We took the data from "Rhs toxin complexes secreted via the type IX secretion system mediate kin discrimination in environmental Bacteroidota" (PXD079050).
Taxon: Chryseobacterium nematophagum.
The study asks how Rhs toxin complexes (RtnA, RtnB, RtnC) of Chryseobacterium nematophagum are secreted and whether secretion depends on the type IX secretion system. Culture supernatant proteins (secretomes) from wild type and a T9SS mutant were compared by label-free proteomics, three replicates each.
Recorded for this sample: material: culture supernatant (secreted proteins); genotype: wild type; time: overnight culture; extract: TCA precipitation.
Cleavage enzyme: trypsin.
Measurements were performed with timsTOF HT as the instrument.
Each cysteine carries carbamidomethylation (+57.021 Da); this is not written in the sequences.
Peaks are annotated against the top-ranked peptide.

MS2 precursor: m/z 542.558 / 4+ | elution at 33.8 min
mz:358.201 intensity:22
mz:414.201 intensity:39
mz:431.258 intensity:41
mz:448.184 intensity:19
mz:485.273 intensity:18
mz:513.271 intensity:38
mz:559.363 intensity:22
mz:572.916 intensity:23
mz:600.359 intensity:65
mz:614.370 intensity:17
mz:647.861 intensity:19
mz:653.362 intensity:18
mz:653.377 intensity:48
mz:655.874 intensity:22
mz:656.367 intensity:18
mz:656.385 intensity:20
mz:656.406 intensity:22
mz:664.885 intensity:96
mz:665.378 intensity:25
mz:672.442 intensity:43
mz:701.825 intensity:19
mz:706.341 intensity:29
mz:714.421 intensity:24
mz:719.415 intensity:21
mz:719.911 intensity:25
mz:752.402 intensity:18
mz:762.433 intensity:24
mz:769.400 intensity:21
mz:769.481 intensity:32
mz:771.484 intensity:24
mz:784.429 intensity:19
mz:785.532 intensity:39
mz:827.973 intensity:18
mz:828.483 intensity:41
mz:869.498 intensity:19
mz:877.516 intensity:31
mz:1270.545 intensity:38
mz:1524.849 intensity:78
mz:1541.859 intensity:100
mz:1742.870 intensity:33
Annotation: {"431.258": "y4", "559.363": "y5", "672.442": "y6", "785.532": "y7", "600.359": "y11++", "664.885": "y12++", "714.421": "y13++", "1541.859": "y14", "827.973": "y15++", "877.516": "y16++", "414.201": "b4", "513.271": "b5", "655.874": "y12-H2O++", "656.367": "y12-NH3++", "1524.849": "y14-NH3", "762.433": "y14-H2O++", "485.273": "a5"}
Top candidate: VEGQVINVEGNDKILKGNLK [99%]
PTMs: none | Calculated monoisotopic mass: 2166.2008 Da | Intensity explained: 56% | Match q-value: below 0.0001 | Neutral mass: 2166.203 Da